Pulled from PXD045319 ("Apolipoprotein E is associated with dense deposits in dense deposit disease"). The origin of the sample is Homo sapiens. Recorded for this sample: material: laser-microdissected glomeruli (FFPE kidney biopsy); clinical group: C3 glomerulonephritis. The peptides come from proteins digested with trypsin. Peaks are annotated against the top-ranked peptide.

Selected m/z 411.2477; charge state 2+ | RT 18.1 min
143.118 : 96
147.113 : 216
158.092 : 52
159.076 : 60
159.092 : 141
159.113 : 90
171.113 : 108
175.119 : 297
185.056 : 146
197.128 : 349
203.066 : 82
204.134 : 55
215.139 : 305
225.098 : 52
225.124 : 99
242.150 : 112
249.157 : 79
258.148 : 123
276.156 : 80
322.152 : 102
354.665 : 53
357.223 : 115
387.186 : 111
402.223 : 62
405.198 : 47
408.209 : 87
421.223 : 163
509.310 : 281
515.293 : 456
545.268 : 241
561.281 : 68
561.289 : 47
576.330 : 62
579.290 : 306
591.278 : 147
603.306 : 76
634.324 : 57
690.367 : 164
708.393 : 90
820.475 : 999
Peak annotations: 147.113: y1 +K; 509.310: y5; 171.113: b2 +LG; 242.150: b3 +A; 143.118: a2
Best candidate: LGAAPPPAK, 90%
PTMs: none | Formula: C38H64N10O10 | Precursor error: +0.2 ppm | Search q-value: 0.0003 | Protein match: Vacuolar protein sorting-associated protein 18 homolog (VPS18, Q9P253)